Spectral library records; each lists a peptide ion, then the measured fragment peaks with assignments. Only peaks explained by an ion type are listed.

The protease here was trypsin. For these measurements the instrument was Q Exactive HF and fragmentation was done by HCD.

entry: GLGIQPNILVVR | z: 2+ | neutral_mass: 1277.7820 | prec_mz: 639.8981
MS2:
101.072   469 Imm-Q
143.118   3318 a2
171.113   1230 b2
175.119   480 y1
228.134   2275 b3
242.149   525 IQ internal
274.186   458 y2
299.171   757 GIQ internal
313.223   2389 a4
341.218   1001 b4
373.256   551 y3
405.762   421 y7^2+
438.270   152 PNIL internal
441.283   753 a5
451.269   330 b5-H2O
469.275   588 b5
486.342   1010 y4
549.301   120 b6-NH3
599.427   115 y5
713.466   194 y6
793.495   132 y7-NH3
810.519   9999 y7
921.553   614 y8-NH3
938.579   4030 y8
1108.675   570 y10
Assignment confidence: 99%

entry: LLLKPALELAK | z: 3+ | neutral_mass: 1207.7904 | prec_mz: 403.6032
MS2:
129.102   9999 y1-H2O
130.087   329 y1-NH3
147.114   501 y1
199.180   4849 a2
218.149   460 y2
227.176   617 b2
331.233   542 y3
371.226   965 y7^2+
435.275   1248 y8^2+
460.277   382 y4
741.450   6952 y7
Assignment confidence: 99%

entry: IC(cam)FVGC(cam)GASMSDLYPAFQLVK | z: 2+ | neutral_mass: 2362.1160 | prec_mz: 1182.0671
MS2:
120.081   1230 Imm-F
147.113   488 y1
246.128   427 a2
246.181   519 y2
274.122   5102 b2
308.106   788 C(cam)F internal
359.267   929 y3
407.175   1233 C(cam)FV internal
421.190   5932 b3
444.223   1061 PAFQ internal
464.197   976 C(cam)FVG internal
487.325   1393 y4
492.263   1017 a4
520.260   1384 b4
557.307   977 PAFQL internal
577.280   479 b5
634.391   999 y5
656.378   825 PAFQLV internal
737.312   529 b6
802.483   9999 y7
865.370   853 b8
965.546   2423 y8
1078.627   917 y9
1193.655   976 y10
1280.690   2585 y11
1411.730   1291 y12
1498.762   2800 y13
1561.654   478 b14
1569.798   562 y14
1626.817   1763 y15
1786.861   612 y16
1843.885   2724 y17
Assignment confidence: 99%

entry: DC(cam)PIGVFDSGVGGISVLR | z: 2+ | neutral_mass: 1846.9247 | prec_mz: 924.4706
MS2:
120.081   2454 Imm-F
268.164   1820 PIG internal
276.065   4836 b2
357.213   2059 GISV internal
367.232   2082 PIGV internal
373.117   1899 b3
474.303   1833 y4
486.202   1074 b4
543.225   2000 b5
642.295   2223 b6
701.431   2837 y7
786.941   4836 y16^2+
944.554   2941 y10
1059.590   3860 y11
1206.648   9999 y12
1362.738   5986 y14
1572.877   1615 y16
Assignment confidence: 99%

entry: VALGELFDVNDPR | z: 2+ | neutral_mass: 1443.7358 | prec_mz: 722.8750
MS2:
143.118   770 a2
157.134   141 AL-CO internal
171.113   2406 b2
175.119   502 y1
185.129   113 AL internal
187.071   167 GE internal
255.144   102 y2-NH3
272.172   9999 y2
284.198   433 b3
300.155   1388 LGE internal
341.218   168 b4
371.193   338 ALGE internal
413.241   301 LGEL internal
442.266   164 a5
452.249   149 b5-H2O
470.262   660 b5
501.244   375 y4
583.344   313 b6
600.307   642 y5
715.340   1186 y6
862.405   2201 y7
975.491   1072 y8
1104.536   186 y9
1161.552   1643 y10
1274.647   347 y11
Assignment confidence: 99%

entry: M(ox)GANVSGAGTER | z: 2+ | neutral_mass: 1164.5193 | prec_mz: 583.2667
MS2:
205.064   6367 b2
276.100   5165 b3
462.226   1340 y4
551.268   1334 prec-CH4SO^2+
574.270   1705 prec-H2O^2+
590.288   4704 y6
677.322   9999 y7
776.392   1642 y8
890.432   2903 y9
1018.481   1698 y11
Assignment confidence: 99%